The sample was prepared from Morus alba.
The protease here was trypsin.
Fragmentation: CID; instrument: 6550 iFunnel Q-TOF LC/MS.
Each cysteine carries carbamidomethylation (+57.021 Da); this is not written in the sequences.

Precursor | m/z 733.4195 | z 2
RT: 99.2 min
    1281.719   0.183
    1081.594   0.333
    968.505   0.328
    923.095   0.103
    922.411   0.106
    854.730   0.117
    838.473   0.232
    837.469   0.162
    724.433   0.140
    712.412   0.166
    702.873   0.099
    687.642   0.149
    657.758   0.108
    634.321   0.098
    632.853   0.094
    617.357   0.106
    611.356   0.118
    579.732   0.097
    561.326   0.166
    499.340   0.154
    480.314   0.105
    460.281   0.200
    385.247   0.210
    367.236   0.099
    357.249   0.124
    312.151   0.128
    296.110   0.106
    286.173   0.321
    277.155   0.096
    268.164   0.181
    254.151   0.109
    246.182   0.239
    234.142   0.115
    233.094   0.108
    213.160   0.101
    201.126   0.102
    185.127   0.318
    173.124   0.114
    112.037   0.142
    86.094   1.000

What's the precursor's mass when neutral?
The m/z less the proton mass (1.00728), all multiplied by 2, is 1464.824 Da.

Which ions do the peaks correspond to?
- 86.09: Imm-L/I
- 185.13: b2
- 201.13: int(TV)
- 213.16: int(VL)
- 246.18: y2
- 268.16: b3-H2O
- 277.16: int(YL)
- 286.17: b3
- 357.25: a4
- 367.24: b4-H2O
- 385.25: b4
- 460.28: y4
- 480.31: b5-H2O
- 561.33: y5
- 611.36: b6-H2O
- 632.85: y11-NH3²⁺
- 837.47: y7
- 968.51: y8
- 1081.59: y9
- 1281.72: y11

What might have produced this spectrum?
IATVLMYLTDVVK
Chance of being right: 0.99

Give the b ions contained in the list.
b2, b3 and b4.